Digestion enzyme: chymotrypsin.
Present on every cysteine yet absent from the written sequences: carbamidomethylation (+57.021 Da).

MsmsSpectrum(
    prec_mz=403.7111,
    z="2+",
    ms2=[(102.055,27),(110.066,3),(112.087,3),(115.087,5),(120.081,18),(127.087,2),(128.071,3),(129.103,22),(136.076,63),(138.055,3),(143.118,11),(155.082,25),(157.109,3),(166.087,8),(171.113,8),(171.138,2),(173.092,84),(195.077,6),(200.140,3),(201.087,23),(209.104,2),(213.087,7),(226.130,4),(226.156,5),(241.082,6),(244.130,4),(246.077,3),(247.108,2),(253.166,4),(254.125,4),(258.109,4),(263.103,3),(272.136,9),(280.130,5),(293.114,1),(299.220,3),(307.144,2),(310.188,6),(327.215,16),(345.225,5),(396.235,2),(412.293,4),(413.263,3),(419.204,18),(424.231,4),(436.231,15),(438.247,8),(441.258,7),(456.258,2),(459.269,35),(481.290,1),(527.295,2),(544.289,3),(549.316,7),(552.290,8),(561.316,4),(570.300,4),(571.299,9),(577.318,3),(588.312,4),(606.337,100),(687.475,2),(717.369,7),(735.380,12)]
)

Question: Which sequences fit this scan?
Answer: AEGIRNF, very high

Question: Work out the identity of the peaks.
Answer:
immonium E 102.06
immonium R-NH3 112.09
immonium F 120.08
int. GI-CO 143.12
y1 166.09
int. GI 171.11
a2 173.09
b2 201.09
b3 258.11
y2-NH3 263.10
y2 280.13
int. GIR 327.22
y3-NH3 419.20
y3 436.23
int. GIRN 441.26
int. EGIR 456.26
b5 527.30
y4 549.32
y5 606.34
y6-H2O 717.37
y6 735.38